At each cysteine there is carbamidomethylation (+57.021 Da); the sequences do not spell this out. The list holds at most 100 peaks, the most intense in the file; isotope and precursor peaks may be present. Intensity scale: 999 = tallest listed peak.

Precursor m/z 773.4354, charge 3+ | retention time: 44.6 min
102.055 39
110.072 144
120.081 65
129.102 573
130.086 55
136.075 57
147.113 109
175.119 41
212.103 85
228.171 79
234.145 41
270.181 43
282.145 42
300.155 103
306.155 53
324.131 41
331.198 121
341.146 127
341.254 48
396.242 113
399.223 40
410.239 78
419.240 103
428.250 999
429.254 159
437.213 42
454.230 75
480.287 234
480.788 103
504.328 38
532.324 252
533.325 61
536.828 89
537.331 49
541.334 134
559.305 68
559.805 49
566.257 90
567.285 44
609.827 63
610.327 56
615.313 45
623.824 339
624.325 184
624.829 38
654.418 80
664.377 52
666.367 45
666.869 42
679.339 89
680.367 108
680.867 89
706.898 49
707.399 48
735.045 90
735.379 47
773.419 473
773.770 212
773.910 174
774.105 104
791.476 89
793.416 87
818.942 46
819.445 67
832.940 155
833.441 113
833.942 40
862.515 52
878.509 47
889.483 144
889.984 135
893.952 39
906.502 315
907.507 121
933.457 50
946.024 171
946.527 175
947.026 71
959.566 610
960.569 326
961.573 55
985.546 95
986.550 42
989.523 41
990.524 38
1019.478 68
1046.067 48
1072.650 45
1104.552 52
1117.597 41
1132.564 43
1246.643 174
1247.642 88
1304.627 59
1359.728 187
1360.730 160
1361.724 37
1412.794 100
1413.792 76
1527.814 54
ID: VKLEGHELPNELPAHLLPPSK
Confidence in the match: 99%
Alternatives: none in contention
Mods: none
Chemical formula: C106H172N28O30
Theoretical neutral mass: 2317.2794 Da
Species: Homo sapiens
Measured neutral mass: 2317.284 Da
Fragment ions: 147.11 y1+, 234.15 y2+, 331.20 y3+, 428.25 y4+, 541.33 y5+, 654.42 y6+, 791.48 y7+, 396.24 y7++, 862.52 y8+, 959.57 y9+, 480.29 y9++, 1072.65 y10+, 536.83 y10++, 1412.79 y13+, 706.90 y13++, 989.52 y18++, 1046.07 y19++, 228.17 b2+, 341.25 b3+, 664.38 b6+, 793.42 b7+, 906.50 b8+, 1117.60 b10+, 559.31 b10++, 1246.64 b11+, 623.82 b11++, 1359.73 b12+, 680.37 b12++, 1527.81 b14+, 832.94 b15++, 889.48 b16++, 946.02 b17++, 129.10 y1-H2O+, 130.09 y1-NH3+, 410.24 y4-H2O+, 819.45 y15-NH3++, 985.55 b9-H2O+, 615.31 b11-NH3++, 878.51 a8+, 212.10 internal PN, 282.15 internal PPS, 300.16 internal LEG, 306.16 internal PAH, 324.13 internal EGH, 341.15 internal PNE, 419.24 internal LPAH, 437.21 internal LEGH, 454.23 internal ELPN, 532.32 internal PAHLL, 102.06 imm(E), 110.07 imm(H), 429.25 y4+ isotope, 480.79 y9++ isotope, 533.33 internal PAHLL isotope, 537.33 y10++ isotope, 559.81 b10++ isotope, 624.33 b11++ isotope, 624.83 b11++ 2nd isotope, 680.87 b12++ isotope, 707.40 y13++ isotope, 833.44 b15++ isotope, 833.94 b15++ 2nd isotope, 889.98 b16++ isotope, 907.51 b8+ isotope, 946.53 b17++ isotope, 947.03 b17++ 2nd isotope, 960.57 y9+ isotope, 961.57 y9+ 2nd isotope, 986.55 b9-H2O+ isotope, 1247.64 b11+ isotope, 1360.73 b12+ isotope, 1361.72 b12+ 2nd isotope, 1413.79 y13+ isotope

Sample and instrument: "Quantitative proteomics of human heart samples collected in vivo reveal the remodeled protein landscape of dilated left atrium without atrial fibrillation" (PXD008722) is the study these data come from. Species sampled: Homo sapiens. Sample details: material: right atrium biopsy; clinical group: mitral valve regurgitation; fraction: 1. Digestion protease: trypsin. Peptides were fragmented with HCD and the spectra were recorded on Q Exactive.